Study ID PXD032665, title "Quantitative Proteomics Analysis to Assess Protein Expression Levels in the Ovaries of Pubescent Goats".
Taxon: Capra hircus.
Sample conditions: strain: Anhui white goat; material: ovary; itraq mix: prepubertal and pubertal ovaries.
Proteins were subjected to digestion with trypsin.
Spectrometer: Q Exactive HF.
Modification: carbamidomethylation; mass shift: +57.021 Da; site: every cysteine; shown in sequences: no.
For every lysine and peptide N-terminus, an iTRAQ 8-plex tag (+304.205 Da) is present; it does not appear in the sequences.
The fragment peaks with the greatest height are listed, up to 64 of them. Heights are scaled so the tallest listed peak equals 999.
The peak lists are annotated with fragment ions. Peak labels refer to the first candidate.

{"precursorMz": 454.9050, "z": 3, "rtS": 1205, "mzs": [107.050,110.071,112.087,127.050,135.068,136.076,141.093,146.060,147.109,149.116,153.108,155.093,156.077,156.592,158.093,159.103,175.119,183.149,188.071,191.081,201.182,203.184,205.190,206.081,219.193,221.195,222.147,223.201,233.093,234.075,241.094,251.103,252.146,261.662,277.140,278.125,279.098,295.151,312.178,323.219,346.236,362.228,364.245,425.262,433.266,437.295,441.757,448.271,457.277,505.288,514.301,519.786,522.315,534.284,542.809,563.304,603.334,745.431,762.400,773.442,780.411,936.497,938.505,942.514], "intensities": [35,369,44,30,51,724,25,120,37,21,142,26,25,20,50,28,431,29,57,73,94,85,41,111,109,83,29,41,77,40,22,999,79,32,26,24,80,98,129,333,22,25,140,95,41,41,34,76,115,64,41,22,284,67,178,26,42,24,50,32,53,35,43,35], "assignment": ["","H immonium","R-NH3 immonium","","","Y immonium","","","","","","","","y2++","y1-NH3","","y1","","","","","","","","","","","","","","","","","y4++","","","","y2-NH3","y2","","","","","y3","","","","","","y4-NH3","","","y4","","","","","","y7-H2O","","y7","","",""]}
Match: DYGNSPLHR
Confidence: 0.95
Modified residues: only the fixed ones; Formula: C52[13C]7H91N18[15N]O18; Theoretical neutral mass: 1361.6995 Da; Mass error: -4.6 ppm; Share of listed intensity explained: 38%; Backbone bonds with an ion: 5 of 8; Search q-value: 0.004; From protein: Polypyrimidine tract-binding protein 1 (PTBP1, A0A8C2S7S1); Measured neutral mass: 1361.693 Da